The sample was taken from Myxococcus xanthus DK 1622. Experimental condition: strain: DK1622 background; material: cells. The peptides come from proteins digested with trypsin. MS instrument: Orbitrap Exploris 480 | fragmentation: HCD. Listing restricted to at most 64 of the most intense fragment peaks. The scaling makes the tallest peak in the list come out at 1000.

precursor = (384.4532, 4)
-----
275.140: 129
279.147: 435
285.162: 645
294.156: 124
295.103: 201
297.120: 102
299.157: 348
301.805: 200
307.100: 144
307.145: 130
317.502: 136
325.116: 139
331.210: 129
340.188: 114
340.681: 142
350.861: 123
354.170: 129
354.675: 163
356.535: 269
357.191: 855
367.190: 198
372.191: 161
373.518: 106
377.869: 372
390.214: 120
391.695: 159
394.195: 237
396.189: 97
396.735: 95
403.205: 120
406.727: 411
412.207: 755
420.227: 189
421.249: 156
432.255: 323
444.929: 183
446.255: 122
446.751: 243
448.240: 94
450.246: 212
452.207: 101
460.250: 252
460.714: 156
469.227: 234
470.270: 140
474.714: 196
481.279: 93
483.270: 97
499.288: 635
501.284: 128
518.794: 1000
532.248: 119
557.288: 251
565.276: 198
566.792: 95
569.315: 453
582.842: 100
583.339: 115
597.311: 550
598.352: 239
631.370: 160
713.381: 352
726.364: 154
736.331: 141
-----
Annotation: y3 = 331.210 | y4 = 460.250 | y5 = 597.311 | y5^2+ = 299.157 | y6 = 726.364 | y7^2+ = 412.207 | y7^3+ = 275.140 | y8^2+ = 469.227 | b5 = 499.288 | b6 = 598.352 | y6-H2O^2+ = 354.675 | y7-H2O^2+ = 403.205 | y8-NH3^2+ = 460.714 | b5-H2O = 481.279
Call: KLEAGVNPEHEVGR
Probability correct: 0.99
Modifications: none | Molecular formula: C65H107N21O22 | Calculated mass: 1533.7900 Da | Precursor mass error: -4.1 ppm | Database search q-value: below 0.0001 | From protein: Maltokinase (MXAN_3683, Q1D653) | Organism: Myxococcus xanthus